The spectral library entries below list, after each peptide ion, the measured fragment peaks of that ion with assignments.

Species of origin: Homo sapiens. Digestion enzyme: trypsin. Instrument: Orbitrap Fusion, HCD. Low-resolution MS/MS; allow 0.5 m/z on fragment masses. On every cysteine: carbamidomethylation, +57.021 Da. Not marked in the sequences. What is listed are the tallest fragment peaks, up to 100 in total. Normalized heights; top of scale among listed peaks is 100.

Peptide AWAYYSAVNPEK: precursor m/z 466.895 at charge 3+
- [120.12:45]
- [129.08:46] [y1-H2O]
- [130.11:26]
- [131.14:19]
- [133.09:8]
- [136.03:75] [Y immonium]
- [137.01:7]
- [143.08:9]
- [147.16:33] [y1]
- [157.07:8]
- [159.11:18] [W immonium]
- [171.09:9]
- [185.14:14]
- [187.14:34] [y3 2+]
- [188.21:8]
- [199.11:9]
- [201.18:7]
- [204.12:11]
- [207.12:16]
- [212.16:8]
- [213.15:11]
- [214.08:8]
- [219.27:9]
- [227.25:19]
- [230.12:17]
- [235.24:7]
- [251.32:7]
- [257.14:9]
- [258.15:30] [b2]
- [259.24:10]
- [275.23:10]
- [285.13:8]
- [286.05:8]
- [310.16:9]
- [329.19:25] [b3]
- [330.19:9]
- [341.25:8]
- [353.17:8]
- [355.27:10] [y3-H2O]
- [371.35:12]
- [373.33:54] [y3]
- [374.35:12] [y3 iso1]
- [376.23:9]
- [388.40:8]
- [389.35:9]
- [398.33:13]
- [405.53:10]
- [421.01:21]
- [421.99:8]
- [431.45:36]
- [438.24:12]
- [439.55:8]
- [454.97:9]
- [460.31:16]
- [461.35:8]
- [464.24:7]
- [469.27:19] [y4-H2O]
- [470.26:12]
- [484.95:100]
- [485.95:26]
- [487.30:35] [y4]
- [488.21:14] [y4 iso1]
- [492.31:11] [b4]
- [493.43:8]
- [498.24:11]
- [502.37:8]
- [503.28:7]
- [504.50:7]
- [505.81:7]
- [506.69:8]
- [512.06:9]
- [517.31:7]
- [518.35:7]
- [520.55:8]
- [521.32:7]
- [538.66:11]
- [559.42:9]
- [561.49:11]
- [586.44:22] [y5]
- [587.35:8] [y5 iso1]
- [597.46:7]
- [598.34:8]
- [599.22:8]
- [619.34:9]
- [630.75:9]
- [648.49:12]
- [656.33:8]
- [657.45:19] [y6]
- [658.49:9] [y6 iso1]
- [660.54:21]
- [661.59:10]
- [696.37:15]
- [697.55:9]
- [744.49:23] [y7]
- [745.39:8] [y7 iso1]
- [764.59:7]
- [809.63:27]
- [810.60:11]
- [907.44:9] [y8]
- [908.56:8]
Est. probability: 99%

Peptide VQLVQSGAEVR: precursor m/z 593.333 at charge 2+
- [117.07:16]
- [120.09:4]
- [129.13:8]
- [136.02:9]
- [145.05:4]
- [147.13:3]
- [155.11:5]
- [169.09:7]
- [173.08:8]
- [175.10:12] [y1]
- [183.06:5]
- [194.18:4]
- [197.17:4]
- [200.16:3] [a2]
- [201.25:6]
- [211.15:19] [b2-NH3]
- [213.21:9]
- [227.46:7]
- [228.12:100] [b2]
- [229.02:16]
- [242.15:4]
- [246.12:57]
- [272.15:3]
- [274.13:21] [y2]
- [275.07:4]
- [285.18:5]
- [298.49:8]
- [320.20:4]
- [325.01:4]
- [341.30:58] [b3]
- [342.22:15]
- [355.18:24]
- [364.88:7]
- [369.19:4]
- [373.67:6]
- [395.32:4]
- [412.33:7] [a4]
- [440.30:9] [b4]
- [441.22:6]
- [448.11:4]
- [452.38:10]
- [453.34:4]
- [457.34:21] [y4-NH3]
- [462.42:3]
- [463.15:5]
- [470.49:5]
- [472.14:8]
- [473.20:6]
- [474.48:5] [y4]
- [484.26:4]
- [491.36:5]
- [499.24:3]
- [500.50:4]
- [501.32:5]
- [513.53:5]
- [516.59:6]
- [519.02:5]
- [526.78:8]
- [531.45:13] [y5]
- [534.93:16] [y10-H2O 2+]
- [545.33:18]
- [548.18:4]
- [557.33:6]
- [568.34:5] [b5]
- [576.14:5]
- [581.33:4]
- [584.07:11]
- [585.19:5]
- [616.28:7]
- [618.36:31] [y6]
- [619.33:6] [y6 iso1]
- [638.43:7] [b6-NH3]
- [693.40:4]
- [694.40:17] [b7-H2O]
- [695.38:21] [b7-NH3]
- [696.20:7] [b7-NH3 iso1]
- [708.03:4]
- [710.42:13]
- [717.48:15]
- [728.62:4]
- [729.48:13] [y7-NH3]
- [730.39:6] [y7-NH3 iso1]
- [746.49:97] [y7]
- [747.42:28] [y7 iso1]
- [753.36:5]
- [816.55:8]
- [841.44:4]
- [842.47:12]
- [843.58:4]
- [845.53:58] [y8]
- [846.54:12] [y8 iso1]
- [849.36:4]
- [899.38:8]
- [913.53:57]
- [914.52:4]
- [956.53:4]
- [958.64:100] [y9]
- [959.62:40] [y9 iso1]
- [966.48:4]
- [1069.64:6] [y10-NH3]
Est. probability: 99%